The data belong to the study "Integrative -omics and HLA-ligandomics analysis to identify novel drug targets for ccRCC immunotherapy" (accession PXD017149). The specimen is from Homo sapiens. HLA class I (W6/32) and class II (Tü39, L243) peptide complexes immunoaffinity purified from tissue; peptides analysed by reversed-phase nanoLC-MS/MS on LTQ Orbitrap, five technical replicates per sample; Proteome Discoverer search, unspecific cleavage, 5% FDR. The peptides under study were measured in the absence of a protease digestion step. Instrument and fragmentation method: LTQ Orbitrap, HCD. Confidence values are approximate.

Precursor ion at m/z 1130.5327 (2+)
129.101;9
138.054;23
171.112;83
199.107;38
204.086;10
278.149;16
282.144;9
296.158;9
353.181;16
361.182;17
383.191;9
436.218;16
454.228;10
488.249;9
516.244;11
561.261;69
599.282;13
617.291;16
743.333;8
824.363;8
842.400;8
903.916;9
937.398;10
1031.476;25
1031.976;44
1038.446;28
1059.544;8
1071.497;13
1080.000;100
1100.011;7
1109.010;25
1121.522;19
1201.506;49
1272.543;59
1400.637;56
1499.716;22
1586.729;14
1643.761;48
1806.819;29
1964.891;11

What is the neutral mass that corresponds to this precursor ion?
M = (m/z − 1.00728) × 2 = 2259.051 Da.

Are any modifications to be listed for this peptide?
Modifications to report: none.

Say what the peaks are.
361.18 is y3, 561.26 is y5, 937.40 is y8, 1038.45 is y9, 1201.51 is y10, 1272.54 is y11, 1400.64 is y12, 1499.72 is y13, 1586.73 is y14, 1643.76 is y15, 1806.82 is y16, 903.92 is y16²⁺, 1964.89 is y18, 1031.48 is y19²⁺, 1080.00 is y20²⁺, 199.11 is b2, 296.16 is b3, 383.19 is b4, 454.23 is b5, 617.29 is b6, 1059.54 is b11, 1071.50 is y20-NH3²⁺, 278.15 is b3-H2O, 436.22 is b5-H2O, 599.28 is b6-H2O, 743.33 is b8-H2O, 842.40 is b9-H2O, 171.11 is a2, 1121.52 is p-H2O²⁺, 282.14 is int(PPS), 353.18 is int(PPSA), 516.24 is int(PPSAY), 1031.98 is y19²⁺ iso1

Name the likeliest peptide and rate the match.
TPPSAYGSVKAYTNFDAERDA
Conf.: 0.99

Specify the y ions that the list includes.
y3, y5, y8, y9, y10, y11, y12, y13, y14, y15, y16, y18, y19 and y20.

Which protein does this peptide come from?
Annexin A2 (ANXA2, P07355), residues 19 to 39 (shared; other genes: 1).

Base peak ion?
Identity of m/z 1080.000: y20²⁺ - the last 20 residues (PPSAYGSVKAYTNFDAERDA), charge 2+.

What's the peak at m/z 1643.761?
m/z 1643.761 is identified as y15, representing the last 15 residues (GSVKAYTNFDAERDA), charge 1+.